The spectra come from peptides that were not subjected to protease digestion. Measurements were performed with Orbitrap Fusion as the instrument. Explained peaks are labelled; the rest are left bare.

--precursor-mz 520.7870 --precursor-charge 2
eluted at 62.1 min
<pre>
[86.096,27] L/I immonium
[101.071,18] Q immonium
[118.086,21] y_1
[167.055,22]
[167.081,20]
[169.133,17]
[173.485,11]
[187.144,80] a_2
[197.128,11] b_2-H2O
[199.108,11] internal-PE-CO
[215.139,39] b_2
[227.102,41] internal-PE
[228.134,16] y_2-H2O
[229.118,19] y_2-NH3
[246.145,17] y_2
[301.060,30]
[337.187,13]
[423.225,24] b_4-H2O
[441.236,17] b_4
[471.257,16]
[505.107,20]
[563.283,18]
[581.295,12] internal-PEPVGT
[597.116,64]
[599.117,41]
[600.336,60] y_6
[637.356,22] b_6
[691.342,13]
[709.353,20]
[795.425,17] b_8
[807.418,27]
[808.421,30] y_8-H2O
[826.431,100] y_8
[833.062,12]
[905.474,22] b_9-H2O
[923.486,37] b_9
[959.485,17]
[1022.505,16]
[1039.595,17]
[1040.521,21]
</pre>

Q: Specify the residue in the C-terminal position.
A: Valine, i.e. V.

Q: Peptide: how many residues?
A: Peptide length = 10 residues.

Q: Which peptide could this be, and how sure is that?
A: TLPEPVGTQV
Est. probability: 0.99

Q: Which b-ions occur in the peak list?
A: b2, b4, b6, b8 and b9.